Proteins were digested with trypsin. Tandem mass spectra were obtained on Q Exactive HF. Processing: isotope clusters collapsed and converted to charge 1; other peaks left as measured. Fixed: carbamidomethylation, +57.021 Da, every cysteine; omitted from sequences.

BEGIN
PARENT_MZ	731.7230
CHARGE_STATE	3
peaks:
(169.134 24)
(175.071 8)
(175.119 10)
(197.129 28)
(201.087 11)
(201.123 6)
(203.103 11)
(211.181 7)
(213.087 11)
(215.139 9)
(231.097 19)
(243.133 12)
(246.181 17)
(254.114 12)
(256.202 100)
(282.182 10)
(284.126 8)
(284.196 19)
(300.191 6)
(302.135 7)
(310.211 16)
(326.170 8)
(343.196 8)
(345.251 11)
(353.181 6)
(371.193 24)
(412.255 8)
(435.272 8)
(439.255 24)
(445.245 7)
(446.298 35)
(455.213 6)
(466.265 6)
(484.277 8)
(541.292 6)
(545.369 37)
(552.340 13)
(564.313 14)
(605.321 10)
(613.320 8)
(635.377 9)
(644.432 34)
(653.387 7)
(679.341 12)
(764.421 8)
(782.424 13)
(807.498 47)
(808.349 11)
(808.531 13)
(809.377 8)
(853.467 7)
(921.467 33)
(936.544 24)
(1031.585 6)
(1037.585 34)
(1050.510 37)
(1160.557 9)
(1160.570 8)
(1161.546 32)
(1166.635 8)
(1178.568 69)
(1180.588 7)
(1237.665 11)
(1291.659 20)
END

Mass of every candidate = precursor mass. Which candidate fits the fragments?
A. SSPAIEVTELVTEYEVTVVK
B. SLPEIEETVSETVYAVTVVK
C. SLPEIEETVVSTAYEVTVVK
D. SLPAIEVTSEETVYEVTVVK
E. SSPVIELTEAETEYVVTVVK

Answer: E

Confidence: very high, 99%
Annotated peaks:
807.498  y7
545.369  y5
446.298  y4
1037.585  y9
644.432  y6
371.193  b4
936.544  y8
439.255  int. PVIE
246.181  y2
310.211  int. PVI
782.424  y14-NH3²⁺
552.340  int. PVIEL
254.114  b3-H2O
1237.665  y11
345.251  y3
282.182  int. VVT-H2O
215.139  y4-NH3²⁺
175.071  b2
613.320  b6
284.126  int. TEA-H2O
484.277  b5
1166.635  y10
343.196  a4
302.135  int. TEA
653.387  int. PVIELT
353.181  b4-H2O
466.265  b5-H2O
300.191  int. VVT